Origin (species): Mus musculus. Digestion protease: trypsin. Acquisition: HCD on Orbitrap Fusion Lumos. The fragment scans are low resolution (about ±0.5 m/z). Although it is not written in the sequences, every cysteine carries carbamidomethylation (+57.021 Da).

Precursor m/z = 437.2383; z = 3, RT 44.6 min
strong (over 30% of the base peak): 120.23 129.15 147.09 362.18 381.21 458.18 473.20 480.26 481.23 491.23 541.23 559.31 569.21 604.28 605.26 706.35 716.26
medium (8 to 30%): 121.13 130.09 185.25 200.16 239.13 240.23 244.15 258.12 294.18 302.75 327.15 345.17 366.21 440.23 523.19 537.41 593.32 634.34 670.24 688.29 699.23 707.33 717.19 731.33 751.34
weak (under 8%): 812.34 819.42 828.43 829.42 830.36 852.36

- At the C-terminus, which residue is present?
  Lysine, i.e. K.

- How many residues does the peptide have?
  It has 11 residues.

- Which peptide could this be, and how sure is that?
  KDLTTFLESQK (confidence 0.99)

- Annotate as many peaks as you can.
  imm. F (120.23), y1-H2O (129.15), y1 (147.09), b2 (244.15), y2-NH3 (258.12), y5++ (302.75), y3 (362.18), b4-H2O (440.23), b4 (458.18), y4 (491.23), b5 (559.31), y5 (604.28), y5 iso1 (605.26), b6 (706.35), b6 iso1 (707.33), y6 (751.34), b7 (819.42), y7 (852.36)

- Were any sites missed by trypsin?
  Number missed: 1, directly after K1.

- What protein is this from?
  Serine/threonine-protein kinase TAO3 (Taok3, Q8BYC6), residues 543 to 553.

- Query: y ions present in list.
  y1, y3, y4, y5, y6 and y7.